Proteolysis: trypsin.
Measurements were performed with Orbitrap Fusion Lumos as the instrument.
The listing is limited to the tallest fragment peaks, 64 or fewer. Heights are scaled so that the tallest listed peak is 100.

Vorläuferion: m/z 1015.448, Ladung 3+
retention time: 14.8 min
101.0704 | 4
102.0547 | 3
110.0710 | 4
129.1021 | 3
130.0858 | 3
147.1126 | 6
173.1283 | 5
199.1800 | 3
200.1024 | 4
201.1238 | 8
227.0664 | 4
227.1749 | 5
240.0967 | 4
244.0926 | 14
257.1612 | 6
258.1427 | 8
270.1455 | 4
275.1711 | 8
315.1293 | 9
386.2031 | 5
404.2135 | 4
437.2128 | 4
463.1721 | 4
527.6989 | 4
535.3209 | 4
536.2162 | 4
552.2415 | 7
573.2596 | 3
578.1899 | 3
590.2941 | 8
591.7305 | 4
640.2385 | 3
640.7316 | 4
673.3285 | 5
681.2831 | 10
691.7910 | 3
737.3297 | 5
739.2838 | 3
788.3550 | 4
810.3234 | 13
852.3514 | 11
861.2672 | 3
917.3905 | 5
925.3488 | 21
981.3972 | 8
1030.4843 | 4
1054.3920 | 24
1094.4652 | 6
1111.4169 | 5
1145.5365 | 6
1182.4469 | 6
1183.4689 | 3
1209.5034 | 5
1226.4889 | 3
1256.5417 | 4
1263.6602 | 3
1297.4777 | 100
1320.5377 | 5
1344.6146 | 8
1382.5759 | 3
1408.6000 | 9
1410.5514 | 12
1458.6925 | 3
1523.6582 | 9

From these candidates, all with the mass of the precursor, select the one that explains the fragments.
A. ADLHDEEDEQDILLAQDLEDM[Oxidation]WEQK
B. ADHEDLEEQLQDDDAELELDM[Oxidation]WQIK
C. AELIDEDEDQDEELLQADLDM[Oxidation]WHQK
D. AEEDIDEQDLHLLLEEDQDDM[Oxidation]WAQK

Option: A; peptide: ADLHDEEDEQDILLAQDLEDM[Oxidation]WEQK. Per candidate, the matched b and y ions number 23 for A, 3 for B, 2 for C and 5 for D.

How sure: 0.99
Assigned peaks: y1 = 147.1126 | y2 = 275.1711 | y3 = 404.2135 | y4 = 590.2941 | y5 = 737.3297 | y6 = 852.3514 | y7 = 981.3972 | y8 = 1094.4652 | y9 = 1209.5034 | y11 = 1408.6000 | b4 = 437.2128 | b5 = 552.2415 | b6 = 681.2831 | b7 = 810.3234 | b8 = 925.3488 | b8(2+) = 463.1721 | b9 = 1054.3920 | b9(2+) = 527.6989 | b10 = 1182.4469 | b10(2+) = 591.7305 | b11 = 1297.4777 | b12 = 1410.5514 | b13 = 1523.6582 | y1-H2O = 129.1021 | y1-NH3 = 130.0858 | y2-H2O = 257.1612 | y2-NH3 = 258.1427 | y3-H2O = 386.2031 | y4-NH3 = 573.2596 | y5-CH4SO = 673.3285 | y6-CH4SO = 788.3550 | y7-CH4SO = 917.3905 | y8-CH4SO = 1030.4843 | y10-NH3 = 1320.5377 | b11-H2O(2+) = 640.2385 | b11-NH3(2+) = 640.7316 | IL-CO internal = 199.1800 | AQ internal = 200.1024 | IL internal = 227.1749 | QD internal = 244.0926 | AQD internal = 315.1293 | EDM[Oxidation]W internal = 578.1899 | imm Q = 101.0704 | imm E = 102.0547 | imm H = 110.0710